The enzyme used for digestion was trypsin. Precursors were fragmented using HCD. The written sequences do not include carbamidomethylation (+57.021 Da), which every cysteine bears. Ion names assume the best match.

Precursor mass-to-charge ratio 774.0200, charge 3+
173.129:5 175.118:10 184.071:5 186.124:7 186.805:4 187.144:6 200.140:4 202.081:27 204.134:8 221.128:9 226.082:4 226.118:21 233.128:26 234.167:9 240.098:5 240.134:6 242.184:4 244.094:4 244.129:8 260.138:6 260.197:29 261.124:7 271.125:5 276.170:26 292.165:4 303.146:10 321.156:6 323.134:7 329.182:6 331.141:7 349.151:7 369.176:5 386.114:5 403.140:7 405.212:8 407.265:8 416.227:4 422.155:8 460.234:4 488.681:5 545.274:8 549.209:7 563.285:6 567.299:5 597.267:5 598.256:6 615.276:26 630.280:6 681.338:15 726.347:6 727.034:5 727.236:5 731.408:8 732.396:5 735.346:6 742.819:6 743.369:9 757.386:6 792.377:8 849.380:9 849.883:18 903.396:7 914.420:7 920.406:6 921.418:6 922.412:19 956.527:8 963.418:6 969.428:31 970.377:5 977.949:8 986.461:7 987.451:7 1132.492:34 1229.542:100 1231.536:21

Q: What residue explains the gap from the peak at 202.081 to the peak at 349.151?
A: The residue mass of phenylalanine (F) is 147.068, which matches the gap of 147.070.

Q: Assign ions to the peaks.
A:
1229.542 → y9+
1132.492 → y8+
969.428 → y7+
260.197 → y2+
202.081 → b2+
276.170 → FK internal
615.276 → y9++
233.128 → PY-CO internal
922.412 → y14++
681.338 → y5+
849.380 → y13-NH3++
204.134 → y3++
407.265 → y3+
244.129 → DK internal
977.949 → y15-NH3++
792.377 → y6-NH3+
405.212 → FKE internal
986.461 → y15++
261.124 → PY internal
331.141 → b3-H2O+
549.209 → PYCQ internal
349.151 → b3+
403.140 → CQN internal
963.418 → b8+
321.156 → a3+
567.299 → y4+
184.071 → b2-H2O+
242.184 → y2-H2O+

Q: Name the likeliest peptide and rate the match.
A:
  [Carbamyl]-GTFKEQNDKPYCQNCFLK: secure

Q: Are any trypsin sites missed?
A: No cut occurred after K4, so the count is 1.

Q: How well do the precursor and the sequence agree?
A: -1.3 ppm, based on a calculated m/z of 774.0210.